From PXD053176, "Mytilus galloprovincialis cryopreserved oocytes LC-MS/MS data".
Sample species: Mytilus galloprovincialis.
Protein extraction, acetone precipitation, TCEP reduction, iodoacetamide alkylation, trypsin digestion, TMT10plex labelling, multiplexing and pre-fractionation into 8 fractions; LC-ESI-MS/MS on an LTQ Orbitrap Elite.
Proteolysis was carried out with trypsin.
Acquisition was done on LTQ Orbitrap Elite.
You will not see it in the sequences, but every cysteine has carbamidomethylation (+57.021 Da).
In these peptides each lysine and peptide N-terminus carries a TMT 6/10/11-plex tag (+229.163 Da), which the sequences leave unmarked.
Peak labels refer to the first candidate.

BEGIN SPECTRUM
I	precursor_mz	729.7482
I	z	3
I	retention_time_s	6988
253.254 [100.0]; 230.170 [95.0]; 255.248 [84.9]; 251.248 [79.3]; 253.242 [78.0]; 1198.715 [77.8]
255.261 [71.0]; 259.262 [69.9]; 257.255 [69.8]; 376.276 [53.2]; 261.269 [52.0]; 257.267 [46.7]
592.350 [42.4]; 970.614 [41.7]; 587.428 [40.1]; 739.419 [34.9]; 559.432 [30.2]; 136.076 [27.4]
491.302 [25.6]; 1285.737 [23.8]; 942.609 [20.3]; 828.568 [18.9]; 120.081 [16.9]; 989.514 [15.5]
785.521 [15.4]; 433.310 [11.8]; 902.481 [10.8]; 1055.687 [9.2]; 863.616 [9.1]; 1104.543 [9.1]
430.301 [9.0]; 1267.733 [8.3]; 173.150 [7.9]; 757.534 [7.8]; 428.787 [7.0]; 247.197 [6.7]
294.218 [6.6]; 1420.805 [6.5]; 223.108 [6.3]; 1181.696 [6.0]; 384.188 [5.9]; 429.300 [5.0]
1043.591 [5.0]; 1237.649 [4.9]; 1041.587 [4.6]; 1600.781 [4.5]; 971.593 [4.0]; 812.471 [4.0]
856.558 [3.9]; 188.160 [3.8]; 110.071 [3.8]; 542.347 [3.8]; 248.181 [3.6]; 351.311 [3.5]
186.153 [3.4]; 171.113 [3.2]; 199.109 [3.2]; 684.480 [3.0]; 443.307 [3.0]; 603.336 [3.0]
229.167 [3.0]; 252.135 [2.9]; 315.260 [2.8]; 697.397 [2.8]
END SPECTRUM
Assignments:
- y1, 376.276
- y2, 491.302
- y3, 592.350
- y4, 739.419
- y5, 902.481
- y6, 989.514
- y7, 1104.543
- b1, 587.428
- b1++, 294.218
- b2, 684.480
- b3, 785.521
- b4, 856.558
- b4++, 428.787
- b5, 970.614
- b6++, 542.347
- b7, 1198.715
- b7-NH3, 1181.696
- b8-H2O, 1267.733
- a1, 559.432
- a3, 757.534
- a4, 828.568
- a5, 942.609
- int. PTAN, 384.188
- imm F, 120.081
- imm Y, 136.076
- whole tag, 230.170
Top hit: KPTANLDSYFTDK (99%)
PTMs: only the fixed ones; Precursor mass error: +1.6 ppm; Matched intensity: 43%; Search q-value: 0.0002; Source protein: Calnexin (MGAL_10B072032, A0A8B6F1Q0); Protein's organism: Mytilus galloprovincialis; Order not shown by the fragments: none